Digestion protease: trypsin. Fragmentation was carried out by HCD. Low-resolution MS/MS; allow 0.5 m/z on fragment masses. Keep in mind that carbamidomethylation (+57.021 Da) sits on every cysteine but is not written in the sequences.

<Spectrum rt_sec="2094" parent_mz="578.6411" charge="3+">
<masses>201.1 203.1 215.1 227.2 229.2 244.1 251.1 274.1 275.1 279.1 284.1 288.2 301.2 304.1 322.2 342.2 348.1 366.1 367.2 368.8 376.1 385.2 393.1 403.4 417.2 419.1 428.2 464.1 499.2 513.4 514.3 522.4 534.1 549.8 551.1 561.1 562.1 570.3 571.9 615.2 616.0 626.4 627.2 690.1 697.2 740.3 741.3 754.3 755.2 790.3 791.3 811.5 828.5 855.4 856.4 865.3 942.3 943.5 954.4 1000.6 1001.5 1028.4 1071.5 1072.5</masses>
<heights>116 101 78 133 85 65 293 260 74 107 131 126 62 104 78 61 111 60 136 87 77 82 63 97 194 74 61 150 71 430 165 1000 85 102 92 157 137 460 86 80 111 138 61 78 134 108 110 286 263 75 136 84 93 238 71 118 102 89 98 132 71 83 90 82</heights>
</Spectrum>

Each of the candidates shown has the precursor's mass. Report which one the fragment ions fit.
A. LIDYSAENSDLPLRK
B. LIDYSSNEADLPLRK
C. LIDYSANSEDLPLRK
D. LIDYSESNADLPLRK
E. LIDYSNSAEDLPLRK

A. b and y ions matched to peaks: 12 for A, 9 for B, 10 for C, 10 for D and 10 for E.

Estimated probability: 0.99
Assigned peaks: 513.4 y4, 626.4 y5, 741.3 y6, 828.5 y7, 1071.5 y9, 571.9 y10(2+), 615.2 y11(2+), 697.2 y12(2+), 754.3 y13(2+), 227.2 b2, 342.2 b3, 514.3 y4+i